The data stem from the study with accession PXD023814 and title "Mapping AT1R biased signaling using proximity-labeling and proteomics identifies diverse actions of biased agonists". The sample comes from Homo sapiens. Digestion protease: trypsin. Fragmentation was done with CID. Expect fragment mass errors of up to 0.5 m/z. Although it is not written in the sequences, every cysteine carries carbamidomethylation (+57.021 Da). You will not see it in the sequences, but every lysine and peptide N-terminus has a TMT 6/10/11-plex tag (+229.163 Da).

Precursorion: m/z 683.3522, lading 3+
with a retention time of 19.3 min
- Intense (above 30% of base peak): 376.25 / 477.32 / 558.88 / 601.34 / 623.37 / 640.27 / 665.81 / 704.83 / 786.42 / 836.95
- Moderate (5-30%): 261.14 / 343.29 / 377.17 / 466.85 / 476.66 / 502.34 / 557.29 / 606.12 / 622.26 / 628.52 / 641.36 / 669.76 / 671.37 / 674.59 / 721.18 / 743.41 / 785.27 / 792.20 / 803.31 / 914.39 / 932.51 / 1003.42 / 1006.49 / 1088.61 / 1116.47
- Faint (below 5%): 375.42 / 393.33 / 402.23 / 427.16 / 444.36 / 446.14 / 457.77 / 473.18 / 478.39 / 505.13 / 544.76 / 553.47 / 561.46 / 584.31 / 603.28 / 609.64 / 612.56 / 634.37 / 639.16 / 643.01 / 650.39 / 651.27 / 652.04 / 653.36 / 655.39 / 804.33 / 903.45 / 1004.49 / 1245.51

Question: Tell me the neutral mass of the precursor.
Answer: 2047.035 Da = 3 × (m/z − 1.00728).

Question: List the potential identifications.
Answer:
1. GCEQVEAIEYYTK - 0.99

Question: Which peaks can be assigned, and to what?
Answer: {"376.25": "y(1)+", "377.17": "y(1)+ isotope", "466.85": "b(6)++ or y(5)++", "477.32": "y(2)+", "478.39": "y(2)+ isotope", "502.34": "b(7)++", "558.88": "y(7)++ or b(8)++", "622.26": "y(3)-H2O+", "623.37": "y(8)++ or b(9)++", "640.27": "y(3)+", "641.36": "y(3)+ isotope", "704.83": "b(10)++", "785.27": "b(5)-H2O+ or y(4)-H2O+", "786.42": "b(11)++", "803.31": "y(4)+ or b(5)+", "836.95": "b(12)++", "932.51": "y(5)+ or b(6)+", "1003.42": "b(7)+", "1004.49": "b(7)+ isotope"}